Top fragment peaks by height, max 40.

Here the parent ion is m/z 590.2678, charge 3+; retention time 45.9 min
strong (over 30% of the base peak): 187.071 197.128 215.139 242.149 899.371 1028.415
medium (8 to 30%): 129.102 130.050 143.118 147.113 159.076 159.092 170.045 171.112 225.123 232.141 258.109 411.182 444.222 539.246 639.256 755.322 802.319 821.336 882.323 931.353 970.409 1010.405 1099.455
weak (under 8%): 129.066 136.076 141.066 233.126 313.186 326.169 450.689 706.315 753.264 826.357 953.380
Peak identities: y_1-18 129.102 | imm. Y 136.076 | y_1 147.113 | a_2 215.139 | b_2-18 225.123 | internal AGL 242.149 | internal GEA 258.109 | internal AGLA 313.186 | b_4-18 411.182 | b_6-18 539.246 | y_12-17^2+ 755.322 | y_5 931.353 | y_6 1028.415 | y_7 1099.455
ID: ELGEAGLAPYC[Glutathione]NVK (prob. 0.35)
Precursor neutral mass: 1767.782 Da

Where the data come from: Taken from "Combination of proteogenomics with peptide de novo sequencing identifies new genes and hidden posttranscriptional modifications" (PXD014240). In terms of species, the sample is from Sordaria macrospora. Experimental condition: strain: R19027 (wild type); genotype: wild type; genome: PRJNA391581; material: mycelium; time: 7 days; medium: BMM liquid medium; method: trypsin digestion, pH 8. Proteins were cut into peptides with trypsin.